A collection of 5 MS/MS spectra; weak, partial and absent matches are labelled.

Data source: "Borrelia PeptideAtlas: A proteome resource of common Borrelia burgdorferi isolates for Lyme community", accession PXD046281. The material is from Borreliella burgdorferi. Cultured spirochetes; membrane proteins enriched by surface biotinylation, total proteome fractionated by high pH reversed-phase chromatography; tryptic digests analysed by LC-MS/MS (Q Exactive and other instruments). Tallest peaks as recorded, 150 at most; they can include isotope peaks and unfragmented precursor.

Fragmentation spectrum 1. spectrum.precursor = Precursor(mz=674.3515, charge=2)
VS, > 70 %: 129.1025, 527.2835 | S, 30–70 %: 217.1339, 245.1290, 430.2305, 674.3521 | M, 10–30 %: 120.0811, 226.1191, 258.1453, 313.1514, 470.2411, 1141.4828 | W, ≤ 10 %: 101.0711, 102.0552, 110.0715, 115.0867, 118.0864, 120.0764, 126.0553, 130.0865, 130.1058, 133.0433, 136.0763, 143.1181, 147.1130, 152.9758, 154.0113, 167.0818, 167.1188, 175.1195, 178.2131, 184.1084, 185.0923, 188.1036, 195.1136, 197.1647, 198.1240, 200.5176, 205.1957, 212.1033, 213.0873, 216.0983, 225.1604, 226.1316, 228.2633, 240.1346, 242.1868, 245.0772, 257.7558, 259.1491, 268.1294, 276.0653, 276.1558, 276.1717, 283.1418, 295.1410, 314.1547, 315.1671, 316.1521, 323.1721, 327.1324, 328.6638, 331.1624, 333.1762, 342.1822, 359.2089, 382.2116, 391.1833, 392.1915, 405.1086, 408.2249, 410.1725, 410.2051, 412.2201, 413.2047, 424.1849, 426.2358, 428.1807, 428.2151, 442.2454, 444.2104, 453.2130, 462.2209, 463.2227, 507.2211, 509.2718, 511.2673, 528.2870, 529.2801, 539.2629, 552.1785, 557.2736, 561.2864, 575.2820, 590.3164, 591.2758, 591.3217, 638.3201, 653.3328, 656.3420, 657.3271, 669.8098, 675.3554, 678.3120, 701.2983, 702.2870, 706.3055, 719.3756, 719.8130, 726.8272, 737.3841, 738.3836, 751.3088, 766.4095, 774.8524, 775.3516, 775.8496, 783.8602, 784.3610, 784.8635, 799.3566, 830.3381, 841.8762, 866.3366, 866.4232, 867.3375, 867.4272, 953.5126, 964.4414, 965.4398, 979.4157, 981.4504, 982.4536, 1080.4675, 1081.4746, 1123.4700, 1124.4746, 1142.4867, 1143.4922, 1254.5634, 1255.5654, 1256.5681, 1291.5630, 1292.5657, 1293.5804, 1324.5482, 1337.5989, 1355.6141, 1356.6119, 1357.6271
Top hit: unidentified

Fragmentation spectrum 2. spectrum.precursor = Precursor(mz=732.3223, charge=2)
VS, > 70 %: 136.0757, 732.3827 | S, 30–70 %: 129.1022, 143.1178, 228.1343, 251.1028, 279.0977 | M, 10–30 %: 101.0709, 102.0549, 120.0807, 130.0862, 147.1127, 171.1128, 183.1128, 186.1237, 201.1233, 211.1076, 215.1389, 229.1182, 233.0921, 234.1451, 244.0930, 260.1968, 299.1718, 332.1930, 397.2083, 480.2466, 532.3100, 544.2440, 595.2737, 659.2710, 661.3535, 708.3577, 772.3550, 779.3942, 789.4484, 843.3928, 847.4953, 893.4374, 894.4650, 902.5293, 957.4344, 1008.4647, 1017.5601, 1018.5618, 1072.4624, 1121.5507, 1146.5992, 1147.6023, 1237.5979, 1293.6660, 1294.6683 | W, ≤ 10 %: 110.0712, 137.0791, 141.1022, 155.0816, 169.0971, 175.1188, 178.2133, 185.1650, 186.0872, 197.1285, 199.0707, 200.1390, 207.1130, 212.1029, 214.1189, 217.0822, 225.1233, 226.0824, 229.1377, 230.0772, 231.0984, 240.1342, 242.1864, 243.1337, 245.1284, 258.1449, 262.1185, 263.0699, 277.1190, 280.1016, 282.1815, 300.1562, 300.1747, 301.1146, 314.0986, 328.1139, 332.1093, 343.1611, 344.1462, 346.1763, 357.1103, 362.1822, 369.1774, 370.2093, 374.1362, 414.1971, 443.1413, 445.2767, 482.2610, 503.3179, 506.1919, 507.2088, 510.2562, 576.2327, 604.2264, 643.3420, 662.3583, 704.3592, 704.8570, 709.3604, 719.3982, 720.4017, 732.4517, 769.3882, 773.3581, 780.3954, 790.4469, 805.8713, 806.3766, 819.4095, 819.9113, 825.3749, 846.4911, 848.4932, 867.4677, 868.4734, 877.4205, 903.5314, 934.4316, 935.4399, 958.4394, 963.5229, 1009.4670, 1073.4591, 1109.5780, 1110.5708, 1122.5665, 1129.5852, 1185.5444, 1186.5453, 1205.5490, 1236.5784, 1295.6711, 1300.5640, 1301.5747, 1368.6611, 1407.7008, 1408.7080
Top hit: YDLDNALDM(+15.99)YSK
Probability correct: 0.99
Error: +1.0 ppm
Fragment matches:
y1-H2O 129.1022
y1-NH3 130.0862
Imm-Y 136.0757
Imm-Y 13C 137.0791
y1 147.1127
y2 234.1451
a2 251.1028
b2 279.0977
b2 13C 280.1016
internal NAL 299.1718
internal ALD 300.1562
internal NAL 13C 300.1747
internal DNA 301.1146
internal LDN 343.1611
internal DLD 344.1462
y3 397.2083
internal LDNA 414.1971
y4-CH4SO 480.2466
b4 507.2088
y4 544.2440
y5-CH4SO 595.2737
b5-NH3 604.2264
y5 659.2710
y6-CH4SO 708.3577
y6-CH4SO 13C 709.3604
y6 772.3550
y6 13C 773.3581
y7-CH4SO 779.3942
y7-CH4SO 13C 780.3954
y7-H2O 825.3749
y7 843.3928
y8-CH4SO 893.4374
y8 957.4344
y8 13C 958.4394
y9-CH4SO 1008.4647
y9-CH4SO 13C 1009.4670
y9 1072.4624
y9 13C 1073.4591
y10-CH4SO 1121.5507
y10-CH4SO 13C 1122.5665
y10 1185.5444
y10 13C 1186.5453
y11-CH4SO 1236.5784
y11-CH4SO 13C 1237.5979
y11 1300.5640
y11 13C 1301.5747

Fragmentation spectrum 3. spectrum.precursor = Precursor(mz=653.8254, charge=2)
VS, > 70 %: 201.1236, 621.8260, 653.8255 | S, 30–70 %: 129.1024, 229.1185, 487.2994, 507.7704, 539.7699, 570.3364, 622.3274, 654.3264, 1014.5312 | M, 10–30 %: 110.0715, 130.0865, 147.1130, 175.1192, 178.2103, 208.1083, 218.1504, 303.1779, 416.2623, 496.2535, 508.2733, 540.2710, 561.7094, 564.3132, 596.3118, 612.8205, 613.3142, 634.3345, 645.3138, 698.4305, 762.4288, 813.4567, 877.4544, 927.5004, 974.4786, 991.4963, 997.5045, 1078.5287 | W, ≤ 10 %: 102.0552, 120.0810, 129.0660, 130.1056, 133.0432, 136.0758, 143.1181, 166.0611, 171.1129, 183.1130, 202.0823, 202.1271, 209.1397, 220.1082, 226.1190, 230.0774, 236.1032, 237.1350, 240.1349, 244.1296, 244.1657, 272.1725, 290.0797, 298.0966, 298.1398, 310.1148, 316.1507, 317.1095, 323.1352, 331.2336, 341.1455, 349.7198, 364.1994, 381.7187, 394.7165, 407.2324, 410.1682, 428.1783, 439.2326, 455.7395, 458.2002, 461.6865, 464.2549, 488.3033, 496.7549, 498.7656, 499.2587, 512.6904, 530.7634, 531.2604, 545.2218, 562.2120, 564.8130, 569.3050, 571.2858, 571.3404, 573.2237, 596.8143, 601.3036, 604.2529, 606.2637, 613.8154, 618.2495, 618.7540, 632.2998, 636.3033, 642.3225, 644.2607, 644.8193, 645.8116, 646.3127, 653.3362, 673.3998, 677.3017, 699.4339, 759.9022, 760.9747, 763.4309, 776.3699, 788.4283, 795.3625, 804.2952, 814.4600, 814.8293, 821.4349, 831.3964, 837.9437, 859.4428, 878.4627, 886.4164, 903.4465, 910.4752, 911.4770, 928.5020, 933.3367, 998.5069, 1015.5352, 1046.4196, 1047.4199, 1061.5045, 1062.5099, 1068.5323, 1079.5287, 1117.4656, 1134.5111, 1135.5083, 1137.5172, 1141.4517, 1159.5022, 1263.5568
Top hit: DLSNDKM(+15.99)ALQR
Probability correct: 0.99
Error: +1.2 ppm
Fragment matches:
y1 175.1192
a2 201.1236
a2 13C 202.1271
b2 229.1185
b3-H2O 298.1398
y2 303.1779
b3 316.1507
internal SND 317.1095
y6-CH4SO 2+ 349.7198
y6 2+ 381.7187
y7-CH4SO 2+ 407.2324
y3 416.2623
y7 2+ 439.2326
y8-CH4SO 2+ 464.2549
y4 487.2994
y4 13C 488.3033
y8 2+ 496.2535
y8 2+ 13C 496.7549
y9-CH4SO 2+ 507.7704
y9-CH4SO 2+ 13C 508.2733
y9-H2O 2+ 530.7634
y9-NH3 2+ 531.2604
y9 2+ 539.7699
y9 2+ 13C 540.2710
b5 545.2218
y10-CH4SO 2+ 564.3132
y10-CH4SO 2+ 13C 564.8130
y5-CH4SO 570.3364
y5-CH4SO 13C 571.3404
y10 2+ 596.3118
y10 2+ 13C 596.8143
p-CH4SO 2+ 621.8260
p-CH4SO 2+ 13C 622.3274
y5 634.3345
p-H2O 2+ 644.8193
p-NH3 2+ 645.3138
p-NH3 2+ 13C 645.8116
p-NH3 2+ 13C2 646.3127
p 2+ 653.8255
p 2+ 13C 654.3264
y6-CH4SO 698.4305
y6-CH4SO 13C 699.4339
y6 762.4288
y6 13C 763.4309
y7-CH4SO 813.4567
y7-CH4SO 13C 814.4600
y7-H2O 859.4428
y7 877.4544
y7 13C 878.4627
y8-CH4SO 927.5004
y8-CH4SO 13C 928.5020
y8-NH3 974.4786
y8 991.4963
y9-CH4SO 1014.5312
y9-CH4SO 13C 1015.5352
y9-NH3 1061.5045
y9-NH3 13C 1062.5099
b10-CH4SO 1068.5323
y9 1078.5287
y9 13C 1079.5287

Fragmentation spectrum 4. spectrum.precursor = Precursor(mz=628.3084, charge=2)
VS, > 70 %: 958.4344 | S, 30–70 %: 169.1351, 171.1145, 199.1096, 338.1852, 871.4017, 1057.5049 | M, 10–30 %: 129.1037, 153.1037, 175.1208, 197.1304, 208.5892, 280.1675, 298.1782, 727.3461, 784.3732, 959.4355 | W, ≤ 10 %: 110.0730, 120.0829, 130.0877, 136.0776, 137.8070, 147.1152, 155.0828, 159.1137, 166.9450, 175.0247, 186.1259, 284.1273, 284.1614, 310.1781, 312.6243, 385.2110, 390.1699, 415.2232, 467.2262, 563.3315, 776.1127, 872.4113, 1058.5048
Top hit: not identified

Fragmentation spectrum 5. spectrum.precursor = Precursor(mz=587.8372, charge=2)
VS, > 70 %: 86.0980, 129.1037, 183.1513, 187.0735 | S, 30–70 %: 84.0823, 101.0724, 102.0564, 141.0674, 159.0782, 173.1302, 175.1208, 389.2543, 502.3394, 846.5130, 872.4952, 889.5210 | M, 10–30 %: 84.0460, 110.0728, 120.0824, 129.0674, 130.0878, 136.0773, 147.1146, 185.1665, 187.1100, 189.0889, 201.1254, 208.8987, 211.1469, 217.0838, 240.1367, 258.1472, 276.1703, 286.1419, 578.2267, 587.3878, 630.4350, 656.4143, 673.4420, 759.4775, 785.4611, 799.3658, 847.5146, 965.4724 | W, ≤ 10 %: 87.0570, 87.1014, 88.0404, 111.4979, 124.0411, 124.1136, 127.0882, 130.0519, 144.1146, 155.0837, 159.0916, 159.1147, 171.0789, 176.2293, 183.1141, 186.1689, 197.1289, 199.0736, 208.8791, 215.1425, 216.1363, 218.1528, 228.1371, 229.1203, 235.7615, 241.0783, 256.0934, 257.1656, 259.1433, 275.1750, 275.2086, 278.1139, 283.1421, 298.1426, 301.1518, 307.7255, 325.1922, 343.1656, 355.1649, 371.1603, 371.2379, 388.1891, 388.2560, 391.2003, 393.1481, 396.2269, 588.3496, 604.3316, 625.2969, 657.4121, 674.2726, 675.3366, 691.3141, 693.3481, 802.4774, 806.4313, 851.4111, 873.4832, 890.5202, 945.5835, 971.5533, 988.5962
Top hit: (+42.01)-GEVSEKIITR via the M+1 peak
Probability correct: 0.99
Fragment matches:
Imm-E-H2O 84.0460
Imm-K-NH3 84.0823
Imm-L/I 86.0980
Imm-L/I 13C 87.1014
Imm-E 102.0564
y1 175.1208
y2-NH3 259.1433
y2 276.1703
y3-H2O 371.2379
y3 389.2543
y4 502.3394
y5 630.4350
y6 759.4775
y7 846.5130
y7 13C 847.5146
y8 945.5835